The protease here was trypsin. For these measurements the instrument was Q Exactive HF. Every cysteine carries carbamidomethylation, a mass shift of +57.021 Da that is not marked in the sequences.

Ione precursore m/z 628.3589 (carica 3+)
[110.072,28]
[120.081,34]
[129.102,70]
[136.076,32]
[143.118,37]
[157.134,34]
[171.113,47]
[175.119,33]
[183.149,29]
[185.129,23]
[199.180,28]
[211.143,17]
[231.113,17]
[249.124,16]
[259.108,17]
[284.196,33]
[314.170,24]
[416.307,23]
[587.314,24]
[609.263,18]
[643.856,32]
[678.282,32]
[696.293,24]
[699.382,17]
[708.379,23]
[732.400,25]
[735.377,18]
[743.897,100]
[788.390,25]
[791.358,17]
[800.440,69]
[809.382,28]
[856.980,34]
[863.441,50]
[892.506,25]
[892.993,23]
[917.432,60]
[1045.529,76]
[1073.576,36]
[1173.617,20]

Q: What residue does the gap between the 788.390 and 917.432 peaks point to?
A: Delta = 129.042; match: glutamate (E) (residue mass 129.043).

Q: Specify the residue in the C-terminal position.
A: Arginine, written R.

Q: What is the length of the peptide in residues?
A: The peptide has 16 residues.

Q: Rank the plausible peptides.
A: VAIIAELKKENEELQR, firm, 99%

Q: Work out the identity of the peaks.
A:
a2	143.118
int(AI-CO)	157.134
b2	171.113
y1	175.119
int(AI)	185.129
b3	284.196
int(IAE)	314.170
y9 2+	587.314
y10 2+	643.856
y11 2+	708.379
y12-NH3 2+	735.377
y12 2+	743.897
y6	788.390
y13 2+	800.440
y14 2+	856.980
y15 2+	892.506
y7	917.432
y8	1045.529
y9	1173.617

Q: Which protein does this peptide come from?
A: Elongation factor Ts (tsf, A0AAI8QG51), residues 215 to 230.

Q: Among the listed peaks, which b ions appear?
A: b2 and b3.